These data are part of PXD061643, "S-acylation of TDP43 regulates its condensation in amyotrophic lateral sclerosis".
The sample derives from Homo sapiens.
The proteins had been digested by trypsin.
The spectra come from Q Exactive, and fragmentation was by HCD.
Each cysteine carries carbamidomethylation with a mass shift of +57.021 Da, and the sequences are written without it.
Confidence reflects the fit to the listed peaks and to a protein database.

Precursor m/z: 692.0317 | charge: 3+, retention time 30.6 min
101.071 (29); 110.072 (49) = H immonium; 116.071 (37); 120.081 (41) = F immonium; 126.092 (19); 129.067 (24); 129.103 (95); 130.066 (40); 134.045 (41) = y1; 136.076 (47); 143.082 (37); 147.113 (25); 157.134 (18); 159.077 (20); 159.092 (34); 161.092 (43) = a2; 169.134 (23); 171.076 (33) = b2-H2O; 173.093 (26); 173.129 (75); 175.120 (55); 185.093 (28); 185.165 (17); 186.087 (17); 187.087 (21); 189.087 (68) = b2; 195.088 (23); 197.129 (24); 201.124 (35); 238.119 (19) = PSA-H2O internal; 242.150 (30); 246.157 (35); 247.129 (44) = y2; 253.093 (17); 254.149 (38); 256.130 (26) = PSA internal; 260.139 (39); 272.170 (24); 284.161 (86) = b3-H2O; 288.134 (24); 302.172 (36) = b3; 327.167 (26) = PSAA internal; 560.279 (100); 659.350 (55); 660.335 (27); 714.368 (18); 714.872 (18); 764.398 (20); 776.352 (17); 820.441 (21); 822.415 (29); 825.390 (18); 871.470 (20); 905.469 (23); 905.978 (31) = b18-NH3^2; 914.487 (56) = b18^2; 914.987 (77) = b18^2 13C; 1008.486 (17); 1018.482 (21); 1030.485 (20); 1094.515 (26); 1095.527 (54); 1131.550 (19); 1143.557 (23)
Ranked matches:
  STLVGHDTFTKVKPSAASID (prob. 60%)